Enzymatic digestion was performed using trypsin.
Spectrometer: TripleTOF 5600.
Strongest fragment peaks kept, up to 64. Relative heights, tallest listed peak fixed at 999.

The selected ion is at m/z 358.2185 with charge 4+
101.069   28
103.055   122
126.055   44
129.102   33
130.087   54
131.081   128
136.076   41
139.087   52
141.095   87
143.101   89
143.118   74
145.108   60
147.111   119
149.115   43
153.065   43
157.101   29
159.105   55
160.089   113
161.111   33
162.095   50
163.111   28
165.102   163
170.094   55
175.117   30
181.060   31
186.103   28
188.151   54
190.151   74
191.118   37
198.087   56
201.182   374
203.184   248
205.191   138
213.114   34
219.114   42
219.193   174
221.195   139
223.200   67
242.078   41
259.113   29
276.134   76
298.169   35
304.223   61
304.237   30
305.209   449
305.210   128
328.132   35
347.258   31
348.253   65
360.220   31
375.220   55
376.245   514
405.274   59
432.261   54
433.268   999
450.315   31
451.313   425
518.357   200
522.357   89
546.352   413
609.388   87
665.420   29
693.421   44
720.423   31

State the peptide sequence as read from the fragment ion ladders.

Neutral mass 1428.845 Da (precursor m/z 358.2185, 4+).

The y series goes from the C-terminus, and its starting value is water plus a proton (19.018):
y1 451.313: +432.295 = K(+304.21)
y2 522.357: +71.044 = A
y3 609.388: +87.031 = S
Interval from the last y ion to the full peptide (MH+): 820.46 = a gap, left open

b series read N-terminus first; origin at a proton (1.007):
b1 376.245: +375.238 = A with the terminal +304.21
b2 433.268: +57.023 = G
b3 546.352: +113.084 = L/I
b4 693.421: +147.069 = F

Joining the ladders at b 693.421 and y 609.388: 128.05 = Q

The matched peptide reads (+304.21)-AGIFQSAK(+304.21) and has a calculated mass of 1428.855 Da. These steps cannot tell L from I.

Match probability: 99%
Labelled peaks:
433.268 b2
376.245 b1
451.313 y1
546.352 b3
518.357 a3
305.210 intact tag
522.357 y2
609.388 y3
276.134 internal FQ
348.253 a1
405.274 a2
693.421 b4
360.220 y4-H2O++
720.423 y4-NH3
665.420 a4
101.069 imm. Q